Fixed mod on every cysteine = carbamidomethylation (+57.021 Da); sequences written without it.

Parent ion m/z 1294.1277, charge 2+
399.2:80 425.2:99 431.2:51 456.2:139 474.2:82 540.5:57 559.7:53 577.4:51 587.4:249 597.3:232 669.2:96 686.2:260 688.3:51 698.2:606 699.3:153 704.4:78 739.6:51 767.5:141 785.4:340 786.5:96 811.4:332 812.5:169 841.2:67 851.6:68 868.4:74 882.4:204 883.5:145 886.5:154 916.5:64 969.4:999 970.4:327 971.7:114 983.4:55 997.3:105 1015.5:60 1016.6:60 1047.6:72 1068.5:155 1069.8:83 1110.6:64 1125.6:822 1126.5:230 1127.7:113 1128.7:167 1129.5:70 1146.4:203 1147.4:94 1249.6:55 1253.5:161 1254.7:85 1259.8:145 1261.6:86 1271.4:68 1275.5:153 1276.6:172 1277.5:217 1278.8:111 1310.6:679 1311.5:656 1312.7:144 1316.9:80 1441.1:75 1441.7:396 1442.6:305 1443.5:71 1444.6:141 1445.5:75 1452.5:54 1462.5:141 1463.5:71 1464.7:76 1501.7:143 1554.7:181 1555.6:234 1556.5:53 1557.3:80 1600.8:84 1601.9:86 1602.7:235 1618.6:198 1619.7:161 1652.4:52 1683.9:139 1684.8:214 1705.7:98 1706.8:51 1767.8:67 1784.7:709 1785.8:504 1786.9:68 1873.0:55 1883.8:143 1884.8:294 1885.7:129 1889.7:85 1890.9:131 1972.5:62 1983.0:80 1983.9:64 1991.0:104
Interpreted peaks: 425.2 = y3 | 474.2 = b5-H2O | 577.4 = a6 | 597.3 = y5 | 686.2 = b7-H2O | 698.2 = y6 | 699.3 = y6+i | 704.4 = b7 | 785.4 = b8-H2O | 786.5 = b8-H2O+i | 811.4 = y7 | 812.5 = y7+i | 882.4 = y8 | 883.5 = y8+i | 886.5 = b9-H2O | 969.4 = y9 | 970.4 = y9+i | 1015.5 = b10-H2O | 1068.5 = y10 | 1125.6 = y11 | 1126.5 = y11+i | 1128.7 = b11-H2O | 1129.5 = b11-H2O+i | 1146.4 = b11 | 1147.4 = b11+i | 1249.6 = a12 | 1253.5 = y12 | 1254.7 = y12+i | 1277.5 = b12 | 1310.6 = y13 | 1311.5 = y13+i | 1441.7 = y14 | 1442.6 = y14+i | 1444.6 = b14-H2O | 1462.5 = b14 | 1463.5 = b14+i | 1501.7 = b15-H2O | 1554.7 = y15 | 1600.8 = b16-H2O | 1601.9 = b16-H2O+i | 1618.6 = b16 | 1619.7 = b16+i | 1683.9 = y16 | 1705.7 = b17 | 1706.8 = b17+i | 1767.8 = y17-NH3 | 1784.7 = y17 | 1785.8 = y17+i | 1873.0 = b19-NH3 | 1883.8 = y18 | 1889.7 = b19 | 1983.0 = y19 | 1983.9 = y19+i | 1991.0 = b20
Peptide candidates: {"EM(+15.99)GTGLVVTELMGQGVSAITGDYSR": 0.99}
Formula: C108H179N29O40S2
Calculated mass: 2586.2306 Da
Precursor error: +4.0 ppm
Intensity explained: 72%
Backbone bonds with an ion: 16 of 24
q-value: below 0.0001
From protein: Metalloprotease PmbA (pmbA, P0AFK1)
Residues whose order the peaks leave open: E1-L6, G21-D22, Y23-R25

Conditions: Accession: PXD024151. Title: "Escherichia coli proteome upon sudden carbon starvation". Sample organism: Escherichia coli. Recorded for this sample: material: cells. Protein digestion was performed with trypsin. Instrument: LTQ Orbitrap Elite; fragmentation: CID. Fragment m/z values are accurate only to about 0.5.